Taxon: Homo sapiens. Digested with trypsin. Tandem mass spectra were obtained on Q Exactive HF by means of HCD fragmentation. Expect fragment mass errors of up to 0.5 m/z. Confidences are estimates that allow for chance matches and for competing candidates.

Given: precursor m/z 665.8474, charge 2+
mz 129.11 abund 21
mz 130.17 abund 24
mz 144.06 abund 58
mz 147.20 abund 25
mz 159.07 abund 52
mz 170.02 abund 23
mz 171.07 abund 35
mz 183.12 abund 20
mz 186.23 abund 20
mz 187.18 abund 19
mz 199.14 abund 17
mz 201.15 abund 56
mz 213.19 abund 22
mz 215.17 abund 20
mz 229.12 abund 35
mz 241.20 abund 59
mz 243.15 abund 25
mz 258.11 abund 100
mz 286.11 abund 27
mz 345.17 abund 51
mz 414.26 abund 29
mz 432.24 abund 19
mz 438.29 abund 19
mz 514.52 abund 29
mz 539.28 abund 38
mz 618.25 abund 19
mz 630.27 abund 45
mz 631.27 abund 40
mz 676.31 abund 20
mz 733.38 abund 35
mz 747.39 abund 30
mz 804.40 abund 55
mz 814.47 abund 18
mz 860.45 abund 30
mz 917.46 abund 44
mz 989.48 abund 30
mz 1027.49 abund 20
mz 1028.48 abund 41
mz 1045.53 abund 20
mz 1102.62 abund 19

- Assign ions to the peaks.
  a(2)	258.11
y(8)	804.40
y(9)	917.46
y(5)	539.28
y(7)	733.38
y(10)-H2O++	514.52
b(3)	414.26
b(2)	286.11
y(1)	147.20
y(1)-NH3	130.17
y(1)-H2O	129.11
y(10)-H2O	1027.49
y(6)	676.31
y(10)	1045.53
y(4)	438.29

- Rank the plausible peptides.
  WVQLAGHTGSFK
Match confidence: high
Alternative assignments: none found

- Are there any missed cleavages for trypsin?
  Count: 0.

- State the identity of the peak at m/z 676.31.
  The peak at m/z 676.31 comes from y(6), that is, the last 6 residues (HTGSFK), charge 1+.

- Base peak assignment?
  At m/z 258.11: a(2), corresponding to the first 2 residues (WV), charge 1+, minus CO.